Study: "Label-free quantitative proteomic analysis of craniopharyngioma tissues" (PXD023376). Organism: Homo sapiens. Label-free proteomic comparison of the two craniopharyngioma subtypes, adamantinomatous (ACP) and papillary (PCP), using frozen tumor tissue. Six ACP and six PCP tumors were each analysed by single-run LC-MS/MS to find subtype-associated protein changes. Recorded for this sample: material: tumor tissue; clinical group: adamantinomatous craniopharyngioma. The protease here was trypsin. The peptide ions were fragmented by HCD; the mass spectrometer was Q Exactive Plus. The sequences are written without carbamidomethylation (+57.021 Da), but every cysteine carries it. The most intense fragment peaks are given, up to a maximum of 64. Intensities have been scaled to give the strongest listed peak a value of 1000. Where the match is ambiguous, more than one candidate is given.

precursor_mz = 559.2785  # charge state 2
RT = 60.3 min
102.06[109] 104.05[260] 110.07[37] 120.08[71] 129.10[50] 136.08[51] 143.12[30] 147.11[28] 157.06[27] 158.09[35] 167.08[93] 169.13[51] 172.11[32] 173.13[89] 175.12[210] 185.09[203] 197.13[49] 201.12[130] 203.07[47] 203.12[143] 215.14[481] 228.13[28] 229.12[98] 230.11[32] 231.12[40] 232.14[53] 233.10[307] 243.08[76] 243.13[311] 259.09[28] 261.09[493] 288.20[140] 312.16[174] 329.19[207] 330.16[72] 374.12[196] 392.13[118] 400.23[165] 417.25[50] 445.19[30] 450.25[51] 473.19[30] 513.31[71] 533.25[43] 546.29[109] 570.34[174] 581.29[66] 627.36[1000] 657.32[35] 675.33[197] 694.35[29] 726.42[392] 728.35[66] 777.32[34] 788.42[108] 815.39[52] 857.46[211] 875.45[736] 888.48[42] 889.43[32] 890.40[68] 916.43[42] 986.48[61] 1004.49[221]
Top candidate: EMMVGGLAPGR, probability 99%
Monoisotopic mass: 1116.5420 Da; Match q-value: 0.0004; Source protein: Glial fibrillary acidic protein (GFAP, P14136); Protein positions: 19-29; Taxon: Homo sapiens; Neutral mass: 1116.542 Da; Termini: one end was not made by the enzyme; Residues whose order the peaks leave open: E1-M2
Peaks accounted for:
| m/z | ion |
|---|---|
| 102.06 | a1 |
| 104.05 | Imm-M |
| 158.09 | y1-NH3 |
| 175.12 | y1 |
| 203.12 | internal MV-CO |
| 228.13 | internal GGL |
| 231.12 | internal MV |
| 232.14 | y2 |
| 233.10 | a2 |
| 243.08 | b2-H2O |
| 261.09 | b2 |
| 312.16 | y3-NH3 |
| 329.19 | y3 |
| 374.12 | b3-H2O |
| 392.13 | b3 |
| 400.23 | y4 |
| 473.19 | b4-H2O |
| 513.31 | y5 |
| 570.34 | y6 |
| 627.36 | y7 |
| 726.42 | y8 |
| 857.46 | y9 |